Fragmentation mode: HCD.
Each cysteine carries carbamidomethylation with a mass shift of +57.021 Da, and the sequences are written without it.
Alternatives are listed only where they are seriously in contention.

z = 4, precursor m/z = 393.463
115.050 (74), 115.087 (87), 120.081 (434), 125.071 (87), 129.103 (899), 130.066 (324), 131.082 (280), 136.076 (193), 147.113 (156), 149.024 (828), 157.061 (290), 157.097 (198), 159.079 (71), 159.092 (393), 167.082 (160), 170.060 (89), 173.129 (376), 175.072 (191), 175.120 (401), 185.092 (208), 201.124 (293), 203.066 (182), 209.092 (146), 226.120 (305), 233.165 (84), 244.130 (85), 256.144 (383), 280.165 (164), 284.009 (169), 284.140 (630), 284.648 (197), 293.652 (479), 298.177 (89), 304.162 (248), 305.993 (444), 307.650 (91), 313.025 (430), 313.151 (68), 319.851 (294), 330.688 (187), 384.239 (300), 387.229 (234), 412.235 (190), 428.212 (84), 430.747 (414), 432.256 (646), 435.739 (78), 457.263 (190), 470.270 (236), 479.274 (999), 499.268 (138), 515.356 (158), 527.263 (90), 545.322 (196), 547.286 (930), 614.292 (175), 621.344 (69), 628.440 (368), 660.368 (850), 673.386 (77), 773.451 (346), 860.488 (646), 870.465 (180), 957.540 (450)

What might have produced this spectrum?
  SDKPWPSLLDKER (near certain)

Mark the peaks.
int. PS-CO 157.10
imm(W) 159.09
int. PS-H2O 167.08
int. SL-CO 173.13
a2 175.07
y1 175.12
int. PS 185.09
int. SL 201.12
b2 203.07
int. DK 244.13
int. PW-CO 256.14
int. PSL-H2O 280.17
int. PW 284.14
int. PSL 298.18
y2 304.16
b5(2+) 307.65
b3-H2O 313.15
y8(3+) 319.85
y5(2+) 330.69
y6(2+) 387.23
int. KPW 412.24
b4 428.21
y7(2+) 430.75
y3 432.26
y8-H2O(2+) 470.27
y8(2+) 479.27
int. DKPW 527.26
y4 547.29
b5 614.29
y5 660.37
y6 773.45
y7 860.49
y8 957.54

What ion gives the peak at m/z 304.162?
m/z 304.162 is labelled y2, which refers to the last 2 residues (ER), charge 1+.

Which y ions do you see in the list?
y1, y2, y3, y4, y5, y6, y7 and y8.

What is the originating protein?
NF-kappa-B-activating protein (NKAP, Q8N5F7), residues 110 to 122.